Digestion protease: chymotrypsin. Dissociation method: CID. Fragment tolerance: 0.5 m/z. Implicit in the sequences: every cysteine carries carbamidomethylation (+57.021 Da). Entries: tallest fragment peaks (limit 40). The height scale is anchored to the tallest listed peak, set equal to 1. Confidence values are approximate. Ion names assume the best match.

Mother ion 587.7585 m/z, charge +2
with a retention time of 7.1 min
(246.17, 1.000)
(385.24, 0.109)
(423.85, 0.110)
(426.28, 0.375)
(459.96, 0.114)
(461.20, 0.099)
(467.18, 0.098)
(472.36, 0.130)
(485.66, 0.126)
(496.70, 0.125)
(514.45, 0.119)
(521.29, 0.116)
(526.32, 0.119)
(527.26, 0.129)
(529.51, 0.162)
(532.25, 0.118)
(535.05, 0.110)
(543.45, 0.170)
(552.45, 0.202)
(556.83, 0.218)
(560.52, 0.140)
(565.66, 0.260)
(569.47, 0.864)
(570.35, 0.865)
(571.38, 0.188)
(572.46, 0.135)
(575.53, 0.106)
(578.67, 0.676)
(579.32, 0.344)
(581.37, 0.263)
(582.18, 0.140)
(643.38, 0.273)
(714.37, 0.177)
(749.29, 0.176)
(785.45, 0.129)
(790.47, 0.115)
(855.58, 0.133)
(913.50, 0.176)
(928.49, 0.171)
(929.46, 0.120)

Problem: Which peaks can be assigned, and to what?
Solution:
  426.28 y(4)
  643.38 y(6) +GC
  714.37 y(7) +A
  785.45 y(8) +A
  913.50 y(9) +Q
  461.20 b(4)
  532.25 b(5) +A
  749.29 b(7) +GC
  578.67 prec-H2O^2

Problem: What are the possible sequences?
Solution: TCQAAGCPPGR, 99%

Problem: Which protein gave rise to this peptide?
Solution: IgGFc-binding protein (FCGBP, Q9Y6R7), residues 5207 to 5217.

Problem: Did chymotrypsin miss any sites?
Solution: Zero.

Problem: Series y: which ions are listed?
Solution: y4, y6, y7, y8 and y9.

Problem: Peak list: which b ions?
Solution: b4, b5 and b7.